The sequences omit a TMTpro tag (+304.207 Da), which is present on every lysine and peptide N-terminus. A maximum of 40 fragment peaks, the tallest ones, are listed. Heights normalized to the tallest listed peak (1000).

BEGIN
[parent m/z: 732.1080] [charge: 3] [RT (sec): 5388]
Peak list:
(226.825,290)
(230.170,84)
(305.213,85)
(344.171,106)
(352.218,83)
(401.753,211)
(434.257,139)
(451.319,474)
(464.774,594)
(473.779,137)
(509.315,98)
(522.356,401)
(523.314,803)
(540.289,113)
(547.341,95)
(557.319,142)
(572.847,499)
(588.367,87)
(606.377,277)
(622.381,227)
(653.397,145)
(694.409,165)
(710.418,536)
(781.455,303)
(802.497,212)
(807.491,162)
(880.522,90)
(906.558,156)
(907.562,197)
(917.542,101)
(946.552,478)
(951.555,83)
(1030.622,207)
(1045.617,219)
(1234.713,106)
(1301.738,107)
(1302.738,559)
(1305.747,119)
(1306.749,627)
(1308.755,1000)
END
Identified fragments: y1 +K (451.319) | y2 +A (522.356) | y3 +M (653.397) | y4 +G (710.418) | y5 +A (781.455) | y6 +V (880.522) | y7 +A (951.555) | b3 +TLS (606.377) | b5 +PV (802.497) | b7 +SG (946.552) | b8 +V (1045.617) | b3-H2O (588.367) | whole tag (305.213)
Match: TLSPVSGVVVAVAGMAK
Certainty: low
Lower-ranked matches: TISPVSGVVVAVAGMAK (low)
Mass alone cannot separate the I and L versions.
Likely interfering peptide: ELFIVPVWR/2 at m/z 731.94, with b2 (547.341) | y4 (557.319) | b3 (694.409) | b4 (807.491) | b5 (906.558)

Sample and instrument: The protein sample was treated with trypsin for digestion. Acquired on Orbitrap Fusion Lumos.